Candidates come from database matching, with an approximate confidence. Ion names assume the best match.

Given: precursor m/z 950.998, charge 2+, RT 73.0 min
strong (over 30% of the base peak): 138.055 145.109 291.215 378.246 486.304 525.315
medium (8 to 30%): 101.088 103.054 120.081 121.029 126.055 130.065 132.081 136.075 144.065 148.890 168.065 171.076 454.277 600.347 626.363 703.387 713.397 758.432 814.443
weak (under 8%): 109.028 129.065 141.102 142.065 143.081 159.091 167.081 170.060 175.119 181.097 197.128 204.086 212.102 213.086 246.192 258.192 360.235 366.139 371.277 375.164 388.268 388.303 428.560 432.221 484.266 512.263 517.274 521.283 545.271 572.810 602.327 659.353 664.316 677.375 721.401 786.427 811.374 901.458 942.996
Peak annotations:
120.081 F immonium
145.109 tag ion
159.091 W immonium
258.192 b1
291.215 y1
360.235 y2-H2O
371.277 b2
378.246 y2
486.304 b3
525.315 y3
600.347 b4
626.363 y4
713.397 y5
758.432 a5
786.427 b5
814.443 y6
901.458 b6
Matches: {"(itraq4)-LLDNWDSVTSTFSK(itraq4)": "very high"}
Mods: an iTRAQ 4-plex tag on the N-terminus and an iTRAQ 4-plex tag on K14
Bond coverage: 12 of 13
Protein match: Apolipoprotein A-I (APOA1, P02647)
Location: 70-83
Species: Homo sapiens
Neutral mass: 1899.981 Da
Residues whose order the peaks leave open: S7-V8

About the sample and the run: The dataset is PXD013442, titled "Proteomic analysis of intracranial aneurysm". Derived from Homo sapiens. Recorded for this sample: material: brain vessel tissue; groups in itraq mix: control and three intracranial aneurysm subgroups (pooled). The digesting enzyme was trypsin. The mass spectrometer used was LTQ Orbitrap, with HCD as the fragmentation method.